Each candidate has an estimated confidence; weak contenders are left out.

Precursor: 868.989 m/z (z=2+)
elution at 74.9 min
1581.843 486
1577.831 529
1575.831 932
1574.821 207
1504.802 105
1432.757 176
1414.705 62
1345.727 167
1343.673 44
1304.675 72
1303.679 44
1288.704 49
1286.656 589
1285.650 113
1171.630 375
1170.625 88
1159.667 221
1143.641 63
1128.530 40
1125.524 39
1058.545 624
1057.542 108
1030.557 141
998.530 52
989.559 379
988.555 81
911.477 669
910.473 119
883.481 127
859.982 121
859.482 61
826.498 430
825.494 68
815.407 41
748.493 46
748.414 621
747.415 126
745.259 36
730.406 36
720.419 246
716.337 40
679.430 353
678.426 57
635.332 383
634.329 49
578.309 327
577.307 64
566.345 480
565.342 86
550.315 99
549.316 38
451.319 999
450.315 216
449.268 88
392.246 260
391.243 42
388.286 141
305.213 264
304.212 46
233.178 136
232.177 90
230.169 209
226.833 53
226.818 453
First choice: [+304.2071]-SGEGLYFIDK[+304.2071]
Probability: 99%
Mods: a TMTpro tag on the N-terminus and a TMTpro tag on K10
Molecular formula: C68[13C]14H127N13[15N]4O23
Intensity explained: 60%
Bonds covered: 9 of 9
Precursor neutral mass: 1735.963 Da
Residues whose order the peaks leave open: none
Ion assignments:
y1 451.319
b6 911.477
b7 1058.545
b5 748.414
b9 1286.656
y2 566.345
y4 826.498
b4 635.332
y5 989.559
b8 1171.630
y3 679.430
b3 578.309
cleaved tag 305.213
b1 392.246
a5 720.419
y7 1159.667
y9 1345.727
a7 1030.557
a6 883.481
parent-H2O 2+ 859.982
a3 550.315
b2 449.268
a8 1143.641
y8 1288.704
y2-NH3 549.316
b5-H2O 730.406

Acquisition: Protease used: trypsin. The data come from Orbitrap Fusion Lumos.